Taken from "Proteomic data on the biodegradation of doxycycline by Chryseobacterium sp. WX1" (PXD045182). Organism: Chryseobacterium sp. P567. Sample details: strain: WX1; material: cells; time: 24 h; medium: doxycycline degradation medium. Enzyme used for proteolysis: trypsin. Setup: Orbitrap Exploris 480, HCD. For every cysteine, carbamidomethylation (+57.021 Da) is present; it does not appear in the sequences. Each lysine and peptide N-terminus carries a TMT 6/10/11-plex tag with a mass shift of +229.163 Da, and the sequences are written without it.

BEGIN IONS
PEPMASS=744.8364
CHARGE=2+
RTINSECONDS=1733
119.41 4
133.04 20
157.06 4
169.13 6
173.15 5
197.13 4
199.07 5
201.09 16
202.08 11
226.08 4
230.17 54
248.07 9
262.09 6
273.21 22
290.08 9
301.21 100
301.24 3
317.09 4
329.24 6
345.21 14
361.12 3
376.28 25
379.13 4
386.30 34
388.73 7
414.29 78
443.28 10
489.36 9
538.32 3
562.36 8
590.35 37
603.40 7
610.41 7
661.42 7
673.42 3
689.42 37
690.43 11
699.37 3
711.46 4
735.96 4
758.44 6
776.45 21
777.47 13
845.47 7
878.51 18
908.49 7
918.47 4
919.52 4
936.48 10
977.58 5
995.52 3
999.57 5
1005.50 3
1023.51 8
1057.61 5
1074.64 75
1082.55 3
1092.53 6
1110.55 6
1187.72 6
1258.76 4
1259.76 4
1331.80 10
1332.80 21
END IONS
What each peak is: 379.13: y3, 329.24: b1, 443.28: b2, 590.35: b3, 689.42: b4, 776.45: b5, 936.48: b6, 1023.51: b7, 1110.55: b8, 201.09: y2-H2O, 361.12: y3-H2O, 758.44: b5-H2O, 918.47: b6-H2O, 1005.50: b7-H2O, 1092.53: b8-H2O, 301.24: a1, 562.36: a3, 661.42: a4, 908.49: a6, 995.52: a7, 1082.55: a8, 133.04: imm C(cam), 230.17: tag ion
Leading candidate: VNFVSCSSCEA - confident
Molecular formula: C58[13C]4H98N15[15N]O22S2; Bonds covered: 8 of 10; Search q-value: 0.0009; Specificity: one end was not made by the enzyme